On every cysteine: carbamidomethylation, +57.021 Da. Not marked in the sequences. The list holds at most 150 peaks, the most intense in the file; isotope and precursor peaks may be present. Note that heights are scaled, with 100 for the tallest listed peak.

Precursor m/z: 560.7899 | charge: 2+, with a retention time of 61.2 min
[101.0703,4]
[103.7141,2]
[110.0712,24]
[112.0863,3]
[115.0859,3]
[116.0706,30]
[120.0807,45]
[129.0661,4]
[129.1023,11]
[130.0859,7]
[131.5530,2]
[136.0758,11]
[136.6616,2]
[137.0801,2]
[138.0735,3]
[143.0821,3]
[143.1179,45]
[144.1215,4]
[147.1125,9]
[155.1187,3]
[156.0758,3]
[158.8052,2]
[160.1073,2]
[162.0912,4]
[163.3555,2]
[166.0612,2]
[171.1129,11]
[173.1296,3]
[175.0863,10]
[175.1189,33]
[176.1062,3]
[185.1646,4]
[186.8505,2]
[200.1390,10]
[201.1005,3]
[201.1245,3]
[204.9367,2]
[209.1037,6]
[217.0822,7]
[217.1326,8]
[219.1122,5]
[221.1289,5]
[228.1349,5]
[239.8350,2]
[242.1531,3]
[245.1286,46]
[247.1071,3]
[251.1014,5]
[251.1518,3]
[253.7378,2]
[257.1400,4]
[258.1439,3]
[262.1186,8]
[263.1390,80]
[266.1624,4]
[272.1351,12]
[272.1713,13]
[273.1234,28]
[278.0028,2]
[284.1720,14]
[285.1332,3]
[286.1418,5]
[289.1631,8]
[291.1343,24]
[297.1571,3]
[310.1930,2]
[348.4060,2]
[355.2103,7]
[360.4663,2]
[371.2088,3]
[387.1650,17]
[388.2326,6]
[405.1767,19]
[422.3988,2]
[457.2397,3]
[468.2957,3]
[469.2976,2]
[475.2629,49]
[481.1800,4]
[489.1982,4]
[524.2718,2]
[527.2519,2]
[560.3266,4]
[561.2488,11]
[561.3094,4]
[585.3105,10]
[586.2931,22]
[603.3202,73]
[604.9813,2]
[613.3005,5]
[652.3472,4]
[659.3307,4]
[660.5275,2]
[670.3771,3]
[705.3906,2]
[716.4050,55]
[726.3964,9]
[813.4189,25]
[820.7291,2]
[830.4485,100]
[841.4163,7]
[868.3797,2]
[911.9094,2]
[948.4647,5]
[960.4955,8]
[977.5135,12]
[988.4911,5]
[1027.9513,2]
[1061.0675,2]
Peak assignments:
175.12	y1
289.16	y2
388.23	y3
475.26	y4
603.32	y5
716.41	y6
830.45	y7
977.51	y8
291.13	b2
405.18	b3
272.14	y2-NH3
585.31	y5-H2O
586.29	y5-NH3
813.42	y7-NH3
960.50	y8-NH3
273.12	b2-H2O
387.17	b3-H2O
116.07	a1
263.14	a2
200.14	int(NI-CO)
228.13	int(NI)
262.12	int(FN)
101.07	imm Q
112.09	imm R-NH3
120.08	imm F
Candidate: (+42.01)-TFNIQSVNR
Match confidence: confident, 99%
Calculated mass: 1119.5673 Da | Cleavages seen: 8 of 8 | From protein: Alpha-2-macroglobulin-like protein 1 (A2ML1, A8K2U0) | Residues: 1275-1283 | Protein's organism: Homo sapiens

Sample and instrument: Organism: Homo sapiens. Proteolytic enzyme: trypsin. Precursors were fragmented using HCD.